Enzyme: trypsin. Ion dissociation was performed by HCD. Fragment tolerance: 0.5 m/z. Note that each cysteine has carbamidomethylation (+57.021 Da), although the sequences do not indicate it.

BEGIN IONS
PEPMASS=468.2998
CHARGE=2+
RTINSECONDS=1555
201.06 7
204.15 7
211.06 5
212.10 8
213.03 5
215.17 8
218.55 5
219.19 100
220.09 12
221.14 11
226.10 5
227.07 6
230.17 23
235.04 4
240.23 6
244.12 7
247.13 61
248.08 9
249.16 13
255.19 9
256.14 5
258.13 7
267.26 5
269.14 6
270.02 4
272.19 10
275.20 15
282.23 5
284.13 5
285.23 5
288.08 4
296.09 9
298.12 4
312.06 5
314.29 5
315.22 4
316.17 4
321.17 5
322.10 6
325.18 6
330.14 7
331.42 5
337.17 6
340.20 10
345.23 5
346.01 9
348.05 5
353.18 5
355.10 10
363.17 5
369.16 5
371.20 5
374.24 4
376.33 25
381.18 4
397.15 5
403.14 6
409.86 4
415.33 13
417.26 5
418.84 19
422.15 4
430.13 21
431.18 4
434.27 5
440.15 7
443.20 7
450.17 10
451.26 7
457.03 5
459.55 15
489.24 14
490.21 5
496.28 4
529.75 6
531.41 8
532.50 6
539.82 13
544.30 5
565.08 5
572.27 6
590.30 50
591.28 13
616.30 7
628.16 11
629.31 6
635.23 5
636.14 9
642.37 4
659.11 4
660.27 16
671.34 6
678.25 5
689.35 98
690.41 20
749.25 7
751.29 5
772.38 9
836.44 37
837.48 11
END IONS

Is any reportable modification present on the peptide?
No.

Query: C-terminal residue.
K (lysine).

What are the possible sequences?
VFVTITKK
Certainty: almost certain, 99%

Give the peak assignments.
275.20 = y2; 489.24 = y4; 590.30 = y5; 689.35 = y6; 836.44 = y7; 418.84 = y7++; 247.13 = b2; 346.01 = b3; 258.13 = y2-NH3; 572.27 = y5-H2O; 671.34 = y6-H2O; 772.38 = b7-NH3; 219.19 = a2; 490.21 = y4 isotope; 591.28 = y5 isotope; 690.41 = y6 isotope; 837.48 = y7 isotope